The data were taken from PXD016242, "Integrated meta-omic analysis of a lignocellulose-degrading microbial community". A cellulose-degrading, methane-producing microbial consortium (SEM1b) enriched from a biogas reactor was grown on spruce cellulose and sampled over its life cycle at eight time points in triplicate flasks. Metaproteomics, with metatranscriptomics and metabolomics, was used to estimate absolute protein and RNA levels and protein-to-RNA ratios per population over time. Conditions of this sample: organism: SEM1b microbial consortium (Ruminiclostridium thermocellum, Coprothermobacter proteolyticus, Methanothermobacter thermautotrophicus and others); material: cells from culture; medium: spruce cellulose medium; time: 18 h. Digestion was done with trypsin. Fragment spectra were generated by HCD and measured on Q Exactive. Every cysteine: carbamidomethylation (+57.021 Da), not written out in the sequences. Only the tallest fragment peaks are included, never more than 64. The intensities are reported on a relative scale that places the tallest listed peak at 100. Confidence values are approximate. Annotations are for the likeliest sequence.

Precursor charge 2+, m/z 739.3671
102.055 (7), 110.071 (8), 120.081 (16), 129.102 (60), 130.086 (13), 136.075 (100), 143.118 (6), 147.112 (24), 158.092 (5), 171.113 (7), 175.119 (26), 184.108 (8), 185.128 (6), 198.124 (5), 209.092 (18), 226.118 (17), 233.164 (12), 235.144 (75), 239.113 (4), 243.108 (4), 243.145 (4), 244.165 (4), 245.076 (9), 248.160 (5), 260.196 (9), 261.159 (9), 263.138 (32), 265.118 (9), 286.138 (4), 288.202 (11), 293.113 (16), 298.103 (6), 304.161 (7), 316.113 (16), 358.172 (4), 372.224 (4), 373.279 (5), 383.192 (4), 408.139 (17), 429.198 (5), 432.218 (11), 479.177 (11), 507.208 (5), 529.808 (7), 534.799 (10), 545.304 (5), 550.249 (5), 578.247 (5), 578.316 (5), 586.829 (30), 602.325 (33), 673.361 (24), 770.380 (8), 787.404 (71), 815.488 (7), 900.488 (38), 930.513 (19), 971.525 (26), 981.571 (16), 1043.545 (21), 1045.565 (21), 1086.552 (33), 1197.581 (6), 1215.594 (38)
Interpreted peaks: y1 +R (175.119); y2 +E (304.161); y3 +Q (432.218); y4 +I (545.304); y5 +G (602.325); y6 +A (673.361); y7 +N (787.404); y8 +I (900.488); y9 +A (971.525); y10 +D (1086.552); y11 +E (1215.594); b2 +VY (263.138); b4 +ED (507.208); b5 +A (578.247); y1-NH3 (158.092); y7-NH3 (770.380); y11-H2O (1197.581); a2 (235.144); a5 (550.249); internal GI-CO (143.118); internal GI (171.113); internal AI (185.128); internal NAG (243.108); internal ED (245.076); internal YE-CO (265.118); internal YE (293.113); internal EDA-H2O (298.103); internal EDA (316.113); internal YED (408.139); internal EDAI (429.198); internal YEDA (479.177); immonium E (102.055); immonium Y (136.075)
Top candidate: VYEDAINAGIQER
Match confidence: high, 99%
Could also be: none close
Modified residues: none | Elemental formula: C63H100N18O23 | Monoisotopic mass: 1476.7209 Da | Precursor mass error: -0.8 ppm | Explained intensity: 64% | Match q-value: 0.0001 | Protein match: Extracellular solute-binding protein family 1 (Cst_c06590, L7VM33) | Organism: Thermoclostridium stercorarium | Precursor neutral mass: 1476.720 Da | Stretches of unproven order: V1-Y2